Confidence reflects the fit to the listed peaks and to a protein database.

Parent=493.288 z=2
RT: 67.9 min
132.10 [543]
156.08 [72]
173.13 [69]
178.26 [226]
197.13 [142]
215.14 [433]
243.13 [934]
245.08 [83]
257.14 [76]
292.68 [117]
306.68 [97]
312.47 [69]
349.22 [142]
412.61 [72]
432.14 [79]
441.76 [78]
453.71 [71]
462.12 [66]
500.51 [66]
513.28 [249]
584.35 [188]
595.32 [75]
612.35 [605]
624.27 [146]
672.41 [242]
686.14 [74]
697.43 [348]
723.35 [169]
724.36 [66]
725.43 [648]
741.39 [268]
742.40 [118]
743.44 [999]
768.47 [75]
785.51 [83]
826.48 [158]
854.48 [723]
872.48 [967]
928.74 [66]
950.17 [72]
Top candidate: IENRVLEL
Assignment confidence: 99%
PTMs: none
Bonds covered: 6 of 7
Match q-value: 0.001
Protein match: Tyrosine-protein phosphatase non-receptor type 6 (PTPN6, P29350)
Order taken from the database: N3-R4
Identified fragments:
| m/z | ion |
|---|---|
| 743.44 | y6 |
| 872.48 | y7 |
| 243.13 | b2 |
| 854.48 | b7 |
| 725.43 | b6 |
| 612.35 | b5 |
| 132.10 | y1 |
| 215.14 | a2 |
| 697.43 | a6 |
| 513.28 | b4 |
| 584.35 | a5 |
| 826.48 | a7 |
| 306.68 | b5++ |
| 257.14 | b4++ |
| 595.32 | b5-NH3 |

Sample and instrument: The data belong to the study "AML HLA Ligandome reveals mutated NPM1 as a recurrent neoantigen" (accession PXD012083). organism=Homo sapiens. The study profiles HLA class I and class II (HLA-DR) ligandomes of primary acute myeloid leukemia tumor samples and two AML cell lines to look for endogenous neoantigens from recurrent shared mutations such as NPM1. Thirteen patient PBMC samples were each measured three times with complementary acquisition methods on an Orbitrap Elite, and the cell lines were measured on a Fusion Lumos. Experimental condition: clinical group: acute myeloid leukemia; extract: HLA-bound peptides (immunoprecipitation). Note that the peptides were measured with no protease digestion. Fragmentation type: HCD.